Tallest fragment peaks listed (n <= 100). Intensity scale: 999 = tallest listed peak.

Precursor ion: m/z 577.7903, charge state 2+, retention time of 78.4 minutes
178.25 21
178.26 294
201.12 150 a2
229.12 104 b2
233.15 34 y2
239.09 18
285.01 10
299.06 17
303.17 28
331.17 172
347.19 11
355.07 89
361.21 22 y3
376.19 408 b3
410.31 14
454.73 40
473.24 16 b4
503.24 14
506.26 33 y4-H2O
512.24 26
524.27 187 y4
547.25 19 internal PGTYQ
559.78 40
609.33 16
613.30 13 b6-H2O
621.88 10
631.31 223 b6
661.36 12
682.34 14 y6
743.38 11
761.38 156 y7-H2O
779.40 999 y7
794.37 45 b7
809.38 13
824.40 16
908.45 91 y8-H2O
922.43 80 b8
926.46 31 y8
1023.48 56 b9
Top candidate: DIFPGTYQTL
Posterior probability: 99%
Alternative assignments: none found
Chemical formula: C54H79N11O17; Monoisotopic mass: 1153.5655 Da; Error: +0.4 ppm; Bonds covered: 7 of 9; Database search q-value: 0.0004; Protein match: Ceruloplasmin (CP, P00450); Taxon: Homo sapiens; Observed mass: 1153.566 Da; Residues the ladder does not order: D1-I2, G5-T6

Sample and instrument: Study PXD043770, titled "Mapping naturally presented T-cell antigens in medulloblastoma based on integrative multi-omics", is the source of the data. The sample under study is from Homo sapiens. Experimental condition: material: brain tumor tissue; clinical group: medulloblastoma; extract: HLA class I immunoprecipitation (W6/32). The workflow contained no protease digestion step. MS2 spectra: CID, acquired on Orbitrap Fusion Lumos.